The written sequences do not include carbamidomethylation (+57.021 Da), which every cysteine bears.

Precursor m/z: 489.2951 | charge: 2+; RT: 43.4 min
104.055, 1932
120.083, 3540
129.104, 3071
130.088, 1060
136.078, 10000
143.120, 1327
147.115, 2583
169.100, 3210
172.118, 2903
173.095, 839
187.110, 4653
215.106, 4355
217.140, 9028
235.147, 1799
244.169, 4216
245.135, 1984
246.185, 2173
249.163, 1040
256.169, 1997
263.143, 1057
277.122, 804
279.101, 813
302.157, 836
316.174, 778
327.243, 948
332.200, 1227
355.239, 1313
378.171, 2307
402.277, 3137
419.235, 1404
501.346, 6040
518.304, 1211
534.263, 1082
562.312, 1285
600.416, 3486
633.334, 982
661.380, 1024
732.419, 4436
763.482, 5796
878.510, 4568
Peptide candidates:
1. VDYVVGVVK (0.99)
Modifications: none; Monoisotopic mass: 976.5593 Da; Precursor mass error: +16.7 ppm; Intensity explained: 60%; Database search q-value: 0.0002; Protein match: Adenylosuccinate synthetase (purA, A0A1D2LGJ9); Residues: 258-266; Measured neutral mass: 976.576 Da
Fragment assignments: imm. Y 136.08, y5 501.35, y7 763.48, a2 187.11, y8 878.51, b2 215.11, y6 600.42, y4 402.28, y1-H2O 129.10, y1 147.12, b3 378.17, y2 246.19, internal VVG 256.17, internal YV-CO 235.15, internal YVVG 419.24, internal VVGV 355.24, y1-NH3 130.09, internal YV 263.14, b6 633.33, y3-H2O 327.24, internal DY 279.10

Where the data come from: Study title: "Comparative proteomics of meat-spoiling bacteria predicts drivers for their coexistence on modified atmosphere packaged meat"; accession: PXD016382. Sample details: material: bacterial cells; medium: meat simulation medium; time: exponential growth phase. The digest was prepared with trypsin. Which instrument and fragmentation? Q Exactive HF-X and HCD.